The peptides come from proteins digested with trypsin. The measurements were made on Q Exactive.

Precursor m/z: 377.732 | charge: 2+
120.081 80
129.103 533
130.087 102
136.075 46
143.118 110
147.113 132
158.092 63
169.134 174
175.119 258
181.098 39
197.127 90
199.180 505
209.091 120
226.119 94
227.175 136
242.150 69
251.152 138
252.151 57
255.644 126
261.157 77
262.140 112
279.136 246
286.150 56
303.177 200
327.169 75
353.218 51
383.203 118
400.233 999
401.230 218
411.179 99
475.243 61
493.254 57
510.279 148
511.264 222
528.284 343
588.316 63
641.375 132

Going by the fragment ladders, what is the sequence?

Precursor neutral mass is 753.449 Da (m/z 377.732, charge state 2+).

Reading the y ions from the C-terminus, with water plus a proton (19.018) as the start:
y1 175.119: +156.101 = R
y? 303.177: +128.058 = a mass that would fit Q, or A + G
y? 400.233: +97.056 = P
y? 528.284: +128.051 = Q
y? 641.375: +113.091 = L/I
Step from the last y ion to MH+: 113.08 = L/I

That gives LLQP<gap 128.058>R; these steps do not settle the rest. L = Leu or Ile.

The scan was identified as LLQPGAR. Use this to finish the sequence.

128.058 Da is GA, whose residues add up to 128.059.
The peptide's calculated mass is 753.450 Da.

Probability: 99%
Interpreted peaks: y1+ +R = 175.119 | y3+ +GA = 303.177 | y4+ +P = 400.233 | y5+ +Q = 528.284 | y6+ +L = 641.375 | b2+ +LL = 227.175 | y1-NH3+ = 158.092 | y3-NH3+ = 286.150 | y4-NH3+ = 383.203 | y5-NH3+ = 511.264 | a2+ = 199.180 | int QP = 226.119 | int LQ = 242.150